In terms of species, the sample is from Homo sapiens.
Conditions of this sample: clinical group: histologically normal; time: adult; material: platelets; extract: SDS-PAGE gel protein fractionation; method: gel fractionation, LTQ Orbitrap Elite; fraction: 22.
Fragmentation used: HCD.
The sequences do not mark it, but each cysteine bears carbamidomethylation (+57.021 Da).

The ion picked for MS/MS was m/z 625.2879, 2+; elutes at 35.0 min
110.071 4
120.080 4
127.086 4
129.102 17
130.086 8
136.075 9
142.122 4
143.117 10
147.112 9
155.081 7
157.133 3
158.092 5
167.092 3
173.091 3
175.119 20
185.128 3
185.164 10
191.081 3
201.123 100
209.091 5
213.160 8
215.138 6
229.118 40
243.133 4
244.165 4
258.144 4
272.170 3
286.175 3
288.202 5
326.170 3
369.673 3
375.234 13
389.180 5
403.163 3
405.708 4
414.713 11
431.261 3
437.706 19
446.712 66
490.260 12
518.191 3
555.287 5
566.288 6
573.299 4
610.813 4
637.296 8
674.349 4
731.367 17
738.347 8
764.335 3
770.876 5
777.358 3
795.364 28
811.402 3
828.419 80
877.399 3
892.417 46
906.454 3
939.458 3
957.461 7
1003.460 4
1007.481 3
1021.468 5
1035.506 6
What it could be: {"DLEPGTM(+15.99)DSIR": "99%"}
Molecular formula: C50H84N14O21S
Theoretical neutral mass: 1248.5656 Da
Bond coverage: 9 of 10
From protein: Tubulin beta-1 chain (TUBB1, Q9H4B7)
Residues: 67-77
Observed mass: 1248.561 Da
Ion assignments: {"175.119": "y1", "288.202": "y2", "375.234": "y3", "490.260": "y4", "637.296": "y5", "738.347": "y6", "369.673": "y6^2", "795.364": "y7", "892.417": "y8", "446.712": "y8^2", "1021.468": "y9", "229.118": "b2", "158.092": "y1-NH3", "573.299": "y5-CH4SO", "674.349": "y6-CH4SO", "731.367": "y7-CH4SO", "777.358": "y7-H2O", "389.180": "y7-H2O^2", "828.419": "y8-CH4SO", "414.713": "y8-CH4SO^2", "437.706": "y8-H2O^2", "957.461": "y9-CH4SO", "201.123": "a2", "127.086": "internal PG-CO", "155.081": "internal PG", "215.138": "internal LE-CO", "243.133": "internal LE", "403.163": "internal PGTM(+15.99)", "518.191": "internal PGTM(+15.99)D"}